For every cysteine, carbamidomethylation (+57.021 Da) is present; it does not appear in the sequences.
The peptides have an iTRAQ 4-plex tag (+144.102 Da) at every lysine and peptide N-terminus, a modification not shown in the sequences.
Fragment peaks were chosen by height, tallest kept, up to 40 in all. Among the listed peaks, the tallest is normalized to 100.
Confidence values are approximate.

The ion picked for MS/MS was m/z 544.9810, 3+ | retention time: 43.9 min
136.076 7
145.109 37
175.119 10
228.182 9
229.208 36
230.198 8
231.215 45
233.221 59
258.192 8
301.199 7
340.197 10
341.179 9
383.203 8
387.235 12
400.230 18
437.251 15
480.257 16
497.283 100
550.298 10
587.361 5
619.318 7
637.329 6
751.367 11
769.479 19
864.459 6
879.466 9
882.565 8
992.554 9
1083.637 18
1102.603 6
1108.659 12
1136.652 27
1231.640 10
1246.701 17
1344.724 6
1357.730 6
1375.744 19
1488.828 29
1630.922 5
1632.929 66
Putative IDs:
1. IEYSNLKPPAGR [99%]
PTMs: only the fixed ones | Error: -1.7 ppm | Matched intensity: 64% | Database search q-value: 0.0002 | From protein: Single-stranded DNA-binding protein (ESCNG_190010, D5K9I5) | Organism: Neisseria gonorrhoeae | Order not fixed by the main ion series: P9-G11
Ions assigned: y5 497.283; prec 1632.929; intact tag 145.109; b7 1136.652; y6 769.479; y11 1375.744; y4 400.230; y9 1083.637; y10 1246.701; y5-NH3 480.257; a7 1108.659; b2 387.235; b5 751.367; y1 175.119; b3 550.298; y4-NH3 383.203; a1 230.198; y7 882.565; b1 258.192; Imm-Y 136.076; b4-H2O 619.318; b4 637.329; b6 864.459; y11-H2O 1357.730; SNLK internal 587.361

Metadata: The sample was sourced from Neisseria gonorrhoeae. The sample: material: cells; medium: GC agar; time: 20 h growth; extract: whole-cell lysate, tryptic peptides; itraq channels: reference strain ATCC 49226 (114) and three cephalosporin-resistant clinical isolates (115, 116, 117). Protein cleavage by trypsin. Acquisition instrument: Q Exactive.